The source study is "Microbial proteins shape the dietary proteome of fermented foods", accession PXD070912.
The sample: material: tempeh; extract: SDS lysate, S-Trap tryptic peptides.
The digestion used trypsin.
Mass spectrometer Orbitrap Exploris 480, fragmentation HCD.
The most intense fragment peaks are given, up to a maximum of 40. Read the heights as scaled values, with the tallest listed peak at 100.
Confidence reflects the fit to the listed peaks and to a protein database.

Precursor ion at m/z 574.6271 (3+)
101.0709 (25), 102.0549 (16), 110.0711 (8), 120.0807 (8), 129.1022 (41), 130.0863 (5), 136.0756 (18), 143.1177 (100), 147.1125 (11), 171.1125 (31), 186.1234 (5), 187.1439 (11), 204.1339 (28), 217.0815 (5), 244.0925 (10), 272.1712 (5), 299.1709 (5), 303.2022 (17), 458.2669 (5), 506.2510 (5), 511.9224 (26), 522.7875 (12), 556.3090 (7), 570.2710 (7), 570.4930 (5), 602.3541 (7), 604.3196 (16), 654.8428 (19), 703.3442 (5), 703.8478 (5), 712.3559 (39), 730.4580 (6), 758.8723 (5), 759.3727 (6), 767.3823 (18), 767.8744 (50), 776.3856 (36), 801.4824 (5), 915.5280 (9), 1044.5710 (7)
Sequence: AVQDTYENAKEAVVGK (near certain)
Mods: none
Chemical formula: C74H120N20O27
Backbone bonds with an ion: 11 of 15
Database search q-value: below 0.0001
Neutral mass: 1720.859 Da
Annotated peaks:
- immonium Q, 101.07
- immonium E, 102.05
- y1-H2O, 129.10
- y1-NH3, 130.09
- immonium Y, 136.08
- a2, 143.12
- y1, 147.11
- b2, 171.11
- y2-H2O, 186.12
- y2, 204.13
- internal DT, 217.08
- internal QD, 244.09
- b3, 299.17
- y3, 303.20
- y9^2, 458.27
- y10^2, 522.79
- y6, 602.35
- y11^2, 604.32
- y12^2, 654.84
- y13-H2O^2, 703.34
- y13-NH3^2, 703.85
- y13^2, 712.36
- y14-H2O^2, 767.38
- y14-NH3^2, 767.87
- y14^2, 776.39
- y8, 801.48
- y9, 915.53
- y10, 1044.57